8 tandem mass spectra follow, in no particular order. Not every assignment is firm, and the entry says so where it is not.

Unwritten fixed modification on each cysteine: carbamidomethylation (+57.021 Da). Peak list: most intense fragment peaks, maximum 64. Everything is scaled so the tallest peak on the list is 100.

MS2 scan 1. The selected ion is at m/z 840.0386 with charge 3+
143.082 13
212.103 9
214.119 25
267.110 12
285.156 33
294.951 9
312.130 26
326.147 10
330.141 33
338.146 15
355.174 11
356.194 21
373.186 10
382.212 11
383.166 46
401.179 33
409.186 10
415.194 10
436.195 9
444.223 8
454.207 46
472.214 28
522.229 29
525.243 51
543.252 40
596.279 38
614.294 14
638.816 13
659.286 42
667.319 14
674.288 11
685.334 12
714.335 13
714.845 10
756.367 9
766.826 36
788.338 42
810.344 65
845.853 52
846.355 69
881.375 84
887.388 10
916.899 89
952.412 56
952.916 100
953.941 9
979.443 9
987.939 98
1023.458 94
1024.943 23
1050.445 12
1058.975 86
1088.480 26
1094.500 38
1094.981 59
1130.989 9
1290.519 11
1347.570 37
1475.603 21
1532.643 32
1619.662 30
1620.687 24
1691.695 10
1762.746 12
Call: GGGSAAAAAAAAASGGGVSPDNSIEHSDY - 90%
Mass error: -2.6 ppm
Bond coverage: 9 of 28
Residues whose order the peaks leave open: G1-A5, S14-Y29
Peak assignments:
143.082 13 ?
212.103 9 ?
214.119 25 int AAA
267.110 12 ?
285.156 33 int AAAA
294.951 9 ?
312.130 26 b5-H2O+
326.147 10 ?
330.141 33 b5+
338.146 15 ?
355.174 11 ?
356.194 21 ?
373.186 10 a6+
382.212 11 ?
383.166 46 b6-H2O+
401.179 33 b6+
409.186 10 ?
415.194 10 ?
436.195 9 ?
444.223 8 a7+
454.207 46 b7-H2O+
472.214 28 b7+
522.229 29 ?
525.243 51 b8-H2O+
543.252 40 b8+
596.279 38 b9-H2O+
614.294 14 b9+
638.816 13 ?
659.286 42 ?
667.319 14 b10-H2O+
674.288 11 ?
685.334 12 b10+
714.335 13 ?
714.845 10 ?
756.367 9 b11+
766.826 36 ?
788.338 42 ?
810.344 65 ?
845.853 52 ?
846.355 69 y17++
881.375 84 ?
887.388 10 ?
916.899 89 ?
952.412 56 ?
952.916 100 y20++
953.941 9 ?
979.443 9 y21-H2O++
987.939 98 ?
1023.458 94 ?
1024.943 23 ?
1050.445 12 ?
1058.975 86 b26-H2O++
1088.480 26 ?
1094.500 38 ?
1094.981 59 y24++
1130.989 9 ?
1290.519 11 ?
1347.570 37 ?
1475.603 21 ?
1532.643 32 ?
1619.662 30 ?
1620.687 24 y16+
1691.695 10 y17+
1762.746 12 y18+

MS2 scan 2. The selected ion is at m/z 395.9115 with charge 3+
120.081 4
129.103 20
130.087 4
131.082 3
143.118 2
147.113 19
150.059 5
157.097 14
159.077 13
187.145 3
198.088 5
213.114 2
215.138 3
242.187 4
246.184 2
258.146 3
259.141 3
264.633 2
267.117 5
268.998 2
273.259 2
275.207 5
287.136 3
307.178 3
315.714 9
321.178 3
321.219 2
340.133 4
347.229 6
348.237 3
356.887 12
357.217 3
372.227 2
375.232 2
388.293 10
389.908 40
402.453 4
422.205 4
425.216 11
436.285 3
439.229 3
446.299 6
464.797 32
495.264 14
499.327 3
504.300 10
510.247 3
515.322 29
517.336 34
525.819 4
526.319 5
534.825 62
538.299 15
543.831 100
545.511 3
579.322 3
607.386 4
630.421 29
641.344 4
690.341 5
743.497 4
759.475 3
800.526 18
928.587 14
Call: VGTGAGLLEIKK - 99%
Mass error: -0.2 ppm
Bond coverage: 10 of 11
Residues whose order the peaks leave open: G6-L7
Peak assignments:
120.081 4 ?
129.103 20 a2+
130.087 4 y1-NH3+
131.082 3 int GT-CO
143.118 2 ?
147.113 19 y1+
150.059 5 ?
157.097 14 b2+
159.077 13 int GT
187.145 3 ?
198.088 5 ?
213.114 2 ?
215.138 3 ?
242.187 4 int IK
246.184 2 ?
258.146 3 b3+
259.141 3 ?
264.633 2 ?
267.117 5 ?
268.998 2 ?
273.259 2 ?
275.207 5 y2+
287.136 3 int GTGA
307.178 3 ?
315.714 9 y5++
321.178 3 ?
321.219 2 ?
340.133 4 ?
347.229 6 ?
348.237 3 ?
356.887 12 ?
357.217 3 ?
372.227 2 ?
375.232 2 ?
388.293 10 y3+
389.908 40 prec-H2O+++
402.453 4 ?
422.205 4 ?
425.216 11 b6-H2O+
436.285 3 y8++
439.229 3 ?
446.299 6 ?
464.797 32 y9++
495.264 14 ?
499.327 3 y4-H2O+
504.300 10 ?
510.247 3 ?
515.322 29 y10++
517.336 34 y4+
525.819 4 ?
526.319 5 ?
534.825 62 y11-H2O++
538.299 15 b7-H2O+
543.831 100 y11++
545.511 3 ?
579.322 3 ?
607.386 4 ?
630.421 29 y5+
641.344 4 ?
690.341 5 ?
743.497 4 ?
759.475 3 ?
800.526 18 y7+
928.587 14 y9+

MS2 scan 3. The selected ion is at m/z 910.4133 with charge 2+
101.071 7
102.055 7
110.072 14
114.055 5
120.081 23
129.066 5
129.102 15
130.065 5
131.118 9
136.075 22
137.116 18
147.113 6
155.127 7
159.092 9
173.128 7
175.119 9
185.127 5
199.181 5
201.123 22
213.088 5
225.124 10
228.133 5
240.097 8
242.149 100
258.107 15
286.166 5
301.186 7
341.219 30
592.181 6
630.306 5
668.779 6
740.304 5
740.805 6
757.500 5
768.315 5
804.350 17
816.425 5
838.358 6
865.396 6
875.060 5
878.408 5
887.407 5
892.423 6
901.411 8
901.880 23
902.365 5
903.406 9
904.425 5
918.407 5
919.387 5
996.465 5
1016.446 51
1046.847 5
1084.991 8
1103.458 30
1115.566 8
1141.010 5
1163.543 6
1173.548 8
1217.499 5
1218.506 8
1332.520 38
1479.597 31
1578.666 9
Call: LQVFN[Deamidated]NSPDESSYYR - 75%; LQVFNN[Deamidated]SPDESSYYR - 25%
Peak assignments under the best match:
101.071 7 immonium Q
102.055 7 immonium E
110.072 14 ?
114.055 5 ?
120.081 23 immonium F
129.066 5 ?
129.102 15 ?
130.065 5 ?
131.118 9 ?
136.075 22 immonium Y
137.116 18 ?
147.113 6 ?
155.127 7 ?
159.092 9 ?
173.128 7 ?
175.119 9 y1+
185.127 5 ?
199.181 5 ?
201.123 22 ?
213.088 5 int PD
225.124 10 b2-NH3+
228.133 5 int QV
240.097 8 ?
242.149 100 b2+
258.107 15 ?
286.166 5 ?
301.186 7 ?
341.219 30 b3+
592.181 6 ?
630.306 5 ?
668.779 6 ?
740.304 5 y12++
740.805 6 y12++ iso1
757.500 5 ?
768.315 5 ?
804.350 17 y6+
816.425 5 ?
838.358 6 ?
865.396 6 ?
875.060 5 ?
878.408 5 ?
887.407 5 ?
892.423 6 ?
901.411 8 prec-H2O++
901.880 23 prec-NH3++
902.365 5 y7-NH3+
903.406 9 ?
904.425 5 ?
918.407 5 ?
919.387 5 y7+
996.465 5 ?
1016.446 51 y8+
1046.847 5 ?
1084.991 8 ?
1103.458 30 y9+
1115.566 8 ?
1141.010 5 ?
1163.543 6 ?
1173.548 8 ?
1217.499 5 y10+
1218.506 8 y10+ iso1
1332.520 38 y11+
1479.597 31 y12+
1578.666 9 y13+

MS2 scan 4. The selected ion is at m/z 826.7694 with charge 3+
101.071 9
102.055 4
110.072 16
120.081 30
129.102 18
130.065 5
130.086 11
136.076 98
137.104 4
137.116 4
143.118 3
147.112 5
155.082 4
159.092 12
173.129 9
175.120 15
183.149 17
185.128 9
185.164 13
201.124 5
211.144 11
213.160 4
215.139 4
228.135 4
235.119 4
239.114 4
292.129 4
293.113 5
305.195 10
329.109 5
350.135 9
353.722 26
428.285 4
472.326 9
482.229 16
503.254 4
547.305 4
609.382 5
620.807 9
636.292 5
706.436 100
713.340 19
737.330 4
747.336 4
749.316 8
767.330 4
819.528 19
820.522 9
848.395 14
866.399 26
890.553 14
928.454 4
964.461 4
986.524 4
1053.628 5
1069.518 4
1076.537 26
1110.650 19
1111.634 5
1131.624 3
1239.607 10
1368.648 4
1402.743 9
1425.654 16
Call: SGDGVTHIVPIYEGYALPHAILR - 90%
Mass error: -8.2 ppm
Bond coverage: 9 of 22
Residues whose order the peaks leave open: S1-I11, Y12-E13, A20-L22
Peak assignments:
101.071 9 ?
102.055 4 immonium E
110.072 16 immonium H
120.081 30 ?
129.102 18 ?
130.065 5 ?
130.086 11 ?
136.076 98 immonium Y
137.104 4 ?
137.116 4 ?
143.118 3 ?
147.112 5 ?
155.082 4 ?
159.092 12 ?
173.129 9 int VT-CO
175.120 15 y1+
183.149 17 int PI-CO
185.128 9 int AL
185.164 13 int IV-CO
201.124 5 int VT
211.144 11 int PI
213.160 4 int IV
215.139 4 ?
228.135 4 ?
235.119 4 int PH
239.114 4 int TH
292.129 4 int GYA
293.113 5 int YE
305.195 10 y5++
329.109 5 ?
350.135 9 int YEG
353.722 26 y6++
428.285 4 ?
472.326 9 y4+
482.229 16 ?
503.254 4 int PIYE
547.305 4 y10-NH3++
609.382 5 y5+
620.807 9 ?
636.292 5 ?
706.436 100 y6+
713.340 19 b14++
737.330 4 ?
747.336 4 ?
749.316 8 ?
767.330 4 ?
819.528 19 y7+
820.522 9 ?
848.395 14 ?
866.399 26 ?
890.553 14 y8+
928.454 4 ?
964.461 4 ?
986.524 4 ?
1053.628 5 y9+
1069.518 4 ?
1076.537 26 ?
1110.650 19 y10+
1111.634 5 ?
1131.624 3 ?
1239.607 10 ?
1368.648 4 ?
1402.743 9 y12+
1425.654 16 ?

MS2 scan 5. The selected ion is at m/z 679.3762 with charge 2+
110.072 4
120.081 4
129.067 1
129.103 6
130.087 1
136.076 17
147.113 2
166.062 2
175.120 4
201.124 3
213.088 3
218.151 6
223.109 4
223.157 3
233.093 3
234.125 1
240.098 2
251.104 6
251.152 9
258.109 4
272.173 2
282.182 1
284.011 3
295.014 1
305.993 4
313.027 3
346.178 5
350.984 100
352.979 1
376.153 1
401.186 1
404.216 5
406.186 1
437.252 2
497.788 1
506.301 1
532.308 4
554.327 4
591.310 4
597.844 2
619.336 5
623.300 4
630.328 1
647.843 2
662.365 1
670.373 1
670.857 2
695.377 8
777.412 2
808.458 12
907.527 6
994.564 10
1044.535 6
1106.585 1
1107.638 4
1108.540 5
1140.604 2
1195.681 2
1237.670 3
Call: YSLSVLYKGEAK - 99%
Mass error: +6.6 ppm
Bond coverage: 10 of 11
Residues whose order the peaks leave open: G9-E10
Peak assignments:
110.072 4 ?
120.081 4 ?
129.067 1 ?
129.103 6 y1-H2O+
130.087 1 y1-NH3+
136.076 17 immonium Y
147.113 2 y1+
166.062 2 ?
175.120 4 ?
201.124 3 y2-NH3+
213.088 3 ?
218.151 6 y2+
223.109 4 a2+
223.157 3 ?
233.093 3 b2-H2O+
234.125 1 ?
240.098 2 int GEA-H2O
251.104 6 b2+
251.152 9 ?
258.109 4 int GEA
272.173 2 ?
282.182 1 ?
284.011 3 ?
295.014 1 ?
305.993 4 ?
313.027 3 ?
346.178 5 b3-H2O+
350.984 100 ?
352.979 1 ?
376.153 1 ?
401.186 1 ?
404.216 5 y4+
406.186 1 ?
437.252 2 ?
497.788 1 y9++
506.301 1 ?
532.308 4 y5+
554.327 4 y10++
591.310 4 ?
597.844 2 y11++
619.336 5 ?
623.300 4 ?
630.328 1 ?
647.843 2 ?
662.365 1 ?
670.373 1 prec-H2O++
670.857 2 prec-NH3++
695.377 8 y6+
777.412 2 ?
808.458 12 y7+
907.527 6 y8+
994.564 10 y9+
1044.535 6 ?
1106.585 1 ?
1107.638 4 y10+
1108.540 5 ?
1140.604 2 b10+
1195.681 2 ?
1237.670 3 ?

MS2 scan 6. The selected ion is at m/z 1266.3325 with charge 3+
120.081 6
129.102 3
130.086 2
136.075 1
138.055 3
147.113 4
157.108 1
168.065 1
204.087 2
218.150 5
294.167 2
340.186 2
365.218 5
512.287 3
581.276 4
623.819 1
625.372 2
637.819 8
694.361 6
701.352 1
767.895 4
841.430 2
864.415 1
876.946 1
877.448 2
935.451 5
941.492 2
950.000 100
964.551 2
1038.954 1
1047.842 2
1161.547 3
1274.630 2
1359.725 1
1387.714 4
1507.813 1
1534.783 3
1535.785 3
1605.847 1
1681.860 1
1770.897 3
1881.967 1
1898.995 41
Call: NEETFLKKYLYEIARRHPYFYAPELLFFAK - 90%
Mass error: -1.6 ppm
Bond coverage: 8 of 29
Residues whose order the peaks leave open: N1-R15, R16-H17, P18-A22, P23-L25
Peak assignments:
120.081 6 immonium F
129.102 3 y1-H2O+
130.086 2 y1-NH3+
136.075 1 immonium Y
138.055 3 ?
147.113 4 y1+
157.108 1 ?
168.065 1 ?
204.087 2 ?
218.150 5 y2+
294.167 2 int RH
340.186 2 int PEL
365.218 5 y3+
512.287 3 y4+
581.276 4 ?
623.819 1 ?
625.372 2 y5+
637.819 8 ?
694.361 6 ?
701.352 1 ?
767.895 4 ?
841.430 2 ?
864.415 1 ?
876.946 1 ?
877.448 2 ?
935.451 5 ?
941.492 2 b15-NH3++
950.000 100 b15++
964.551 2 y8+
1038.954 1 ?
1047.842 2 ?
1161.547 3 ?
1274.630 2 ?
1359.725 1 ?
1387.714 4 ?
1507.813 1 ?
1534.783 3 ?
1535.785 3 ?
1605.847 1 y13+
1681.860 1 ?
1770.897 3 ?
1881.967 1 b15-NH3+
1898.995 41 b15+

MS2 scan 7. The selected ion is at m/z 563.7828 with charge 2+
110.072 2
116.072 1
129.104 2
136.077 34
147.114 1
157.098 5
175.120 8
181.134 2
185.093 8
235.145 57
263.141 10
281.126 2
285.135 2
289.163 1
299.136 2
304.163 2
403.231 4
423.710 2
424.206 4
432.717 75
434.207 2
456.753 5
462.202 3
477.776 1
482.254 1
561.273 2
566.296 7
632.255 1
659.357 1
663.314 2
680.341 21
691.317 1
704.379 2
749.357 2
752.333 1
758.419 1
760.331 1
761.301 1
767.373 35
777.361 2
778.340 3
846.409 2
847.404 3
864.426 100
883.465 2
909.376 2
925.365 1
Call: YVPSNYVER - 99%
Mass error: +4.9 ppm
Bond coverage: 8 of 8
Residues whose order the peaks leave open: none
Peak assignments:
110.072 2 ?
116.072 1 ?
129.104 2 ?
136.077 34 immonium Y
147.114 1 ?
157.098 5 int PS-CO
175.120 8 y1+
181.134 2 ?
185.093 8 int PS
235.145 57 a2+
263.141 10 b2+
281.126 2 int PSN-H2O
285.135 2 ?
289.163 1 ?
299.136 2 int PSN
304.163 2 y2+
403.231 4 y3+
423.710 2 y7-H2O++
424.206 4 y7-NH3++
432.717 75 y7++
434.207 2 ?
456.753 5 ?
462.202 3 int PSNY
477.776 1 ?
482.254 1 y8++
561.273 2 b5+
566.296 7 y4+
632.255 1 ?
659.357 1 ?
663.314 2 y5-NH3+
680.341 21 y5+
691.317 1 ?
704.379 2 ?
749.357 2 y6-H2O+
752.333 1 ?
758.419 1 ?
760.331 1 ?
761.301 1 ?
767.373 35 y6+
777.361 2 ?
778.340 3 ?
846.409 2 y7-H2O+
847.404 3 y7-NH3+
864.426 100 y7+
883.465 2 ?
909.376 2 ?
925.365 1 ?

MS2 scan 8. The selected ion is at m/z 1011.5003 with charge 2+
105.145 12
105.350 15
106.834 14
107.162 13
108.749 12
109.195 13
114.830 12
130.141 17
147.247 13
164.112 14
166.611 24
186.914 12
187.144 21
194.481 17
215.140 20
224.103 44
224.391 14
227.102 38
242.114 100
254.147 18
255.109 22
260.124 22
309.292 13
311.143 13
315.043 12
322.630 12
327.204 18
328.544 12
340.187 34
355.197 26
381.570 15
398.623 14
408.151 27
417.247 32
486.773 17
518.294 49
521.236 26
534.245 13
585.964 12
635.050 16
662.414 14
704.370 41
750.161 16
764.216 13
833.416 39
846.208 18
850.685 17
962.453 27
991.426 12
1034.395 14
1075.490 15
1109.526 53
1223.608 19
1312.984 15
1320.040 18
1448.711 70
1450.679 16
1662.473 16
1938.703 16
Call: ASTLSNPELFEEWTGNVK - 90%
Mass error: +5.9 ppm
Bond coverage: 8 of 17
Residues whose order the peaks leave open: A1-T3, L4-N6, P7-L9, G15-K18
Peak assignments:
105.145 12 ?
105.350 15 ?
106.834 14 ?
107.162 13 ?
108.749 12 ?
109.195 13 ?
114.830 12 ?
130.141 17 ?
147.247 13 ?
164.112 14 ?
166.611 24 ?
186.914 12 ?
187.144 21 ?
194.481 17 ?
215.140 20 ?
224.103 44 ?
224.391 14 ?
227.102 38 ?
242.114 100 b3-H2O+
254.147 18 ?
255.109 22 ?
260.124 22 b3+
309.292 13 ?
311.143 13 ?
315.043 12 ?
322.630 12 ?
327.204 18 ?
328.544 12 ?
340.187 34 int PEL
355.197 26 b4-H2O+
381.570 15 ?
398.623 14 ?
408.151 27 ?
417.247 32 y4+
486.773 17 ?
518.294 49 y5+
521.236 26 ?
534.245 13 ?
585.964 12 ?
635.050 16 ?
662.414 14 ?
704.370 41 y6+
750.161 16 ?
764.216 13 ?
833.416 39 y7+
846.208 18 ?
850.685 17 ?
962.453 27 y8+
991.426 12 ?
1034.395 14 ?
1075.490 15 ?
1109.526 53 y9+
1223.608 19 ?
1312.984 15 ?
1320.040 18 ?
1448.711 70 y12+
1450.679 16 ?
1662.473 16 ?
1938.703 16 ?

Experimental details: The sample material stems from Homo sapiens. How were the ions fragmented? By HCD.